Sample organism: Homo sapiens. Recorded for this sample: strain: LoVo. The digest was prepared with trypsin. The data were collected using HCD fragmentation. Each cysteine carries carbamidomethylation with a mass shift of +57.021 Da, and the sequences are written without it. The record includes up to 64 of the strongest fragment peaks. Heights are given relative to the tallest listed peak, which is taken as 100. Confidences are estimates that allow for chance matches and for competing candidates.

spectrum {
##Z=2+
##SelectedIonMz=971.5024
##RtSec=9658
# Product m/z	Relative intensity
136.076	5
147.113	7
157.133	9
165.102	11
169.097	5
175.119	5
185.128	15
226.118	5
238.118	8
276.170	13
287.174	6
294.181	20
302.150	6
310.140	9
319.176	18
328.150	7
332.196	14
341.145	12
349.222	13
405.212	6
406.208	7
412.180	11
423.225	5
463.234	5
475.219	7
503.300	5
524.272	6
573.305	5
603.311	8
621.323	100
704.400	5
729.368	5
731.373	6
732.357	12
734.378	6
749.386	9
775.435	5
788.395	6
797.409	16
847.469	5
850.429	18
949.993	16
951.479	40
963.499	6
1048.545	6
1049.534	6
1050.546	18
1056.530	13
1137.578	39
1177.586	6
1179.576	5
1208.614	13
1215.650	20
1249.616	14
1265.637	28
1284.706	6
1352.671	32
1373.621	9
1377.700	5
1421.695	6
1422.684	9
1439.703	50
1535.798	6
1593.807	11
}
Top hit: ALFK[Carbamyl]SSGASVTTQPTEFK (prob. 0.80); or [Carbamyl]-ALFKSSGASVTTQPTEFK (prob. 0.20)
Too few site-determining ions to place the modification firmly.
Protein's organism: Homo sapiens; Measured neutral mass: 1940.990 Da
Marked peaks (first sequence): 147.113 -> y1+, 294.181 -> y2+, 423.225 -> y3+, 524.272 -> y4+, 621.323 -> y5+, 749.386 -> y6+, 850.429 -> y7+, 951.479 -> y8+, 1050.546 -> y9+, 1137.578 -> y10+, 1208.614 -> y11+, 1265.637 -> y12+, 1352.671 -> y13+, 1439.703 -> y14+, 185.128 -> b2+, 332.196 -> b3+, 503.300 -> b4+, 734.378 -> b7+, 276.170 -> y2-H2O+, 405.212 -> y3-H2O+, 603.311 -> y5-H2O+, 731.373 -> y6-H2O+, 732.357 -> y6-NH3+, 1421.695 -> y14-H2O+, 1422.684 -> y14-NH3+, 573.305 -> b5-NH3+, 788.395 -> b8-NH3+, 157.133 -> a2+, 226.118 -> QP internal, 310.140 -> PTE-H2O internal, 319.176 -> FK[Carbamyl] internal, 328.150 -> PTE internal, 406.208 -> FK[Carbamyl]S internal, 475.219 -> PTEF internal